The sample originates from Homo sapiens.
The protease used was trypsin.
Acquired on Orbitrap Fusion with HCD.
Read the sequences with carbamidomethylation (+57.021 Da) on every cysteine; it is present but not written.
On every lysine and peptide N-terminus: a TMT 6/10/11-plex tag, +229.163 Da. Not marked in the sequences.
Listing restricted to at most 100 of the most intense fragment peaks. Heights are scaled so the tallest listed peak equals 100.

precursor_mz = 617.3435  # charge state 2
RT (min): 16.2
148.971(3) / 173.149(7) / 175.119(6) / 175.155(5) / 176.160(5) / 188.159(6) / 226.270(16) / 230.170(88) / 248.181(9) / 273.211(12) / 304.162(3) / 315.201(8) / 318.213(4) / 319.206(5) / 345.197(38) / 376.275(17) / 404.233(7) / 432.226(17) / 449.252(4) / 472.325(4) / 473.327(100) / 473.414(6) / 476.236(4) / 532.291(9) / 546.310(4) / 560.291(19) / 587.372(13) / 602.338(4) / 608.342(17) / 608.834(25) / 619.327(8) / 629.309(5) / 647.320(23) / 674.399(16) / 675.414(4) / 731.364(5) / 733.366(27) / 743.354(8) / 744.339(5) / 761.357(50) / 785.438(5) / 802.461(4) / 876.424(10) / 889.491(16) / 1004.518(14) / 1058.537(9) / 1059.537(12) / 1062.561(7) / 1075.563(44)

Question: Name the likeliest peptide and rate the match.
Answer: DSQSNPK (near certain)

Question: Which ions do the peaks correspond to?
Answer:
mz,ion
230.170,tag ion
345.197,b1
376.275,y1
404.233,a2
432.226,b2
473.327,y2
532.291,a3
560.291,b3
587.372,y3
608.342,prec-H2O²⁺
608.834,prec-NH3²⁺
619.327,a4
629.309,b4-H2O
647.320,b4
674.399,y4
733.366,a5
743.354,b5-H2O
744.339,b5-NH3
761.357,b5
785.438,y5-NH3
802.461,y5
889.491,y6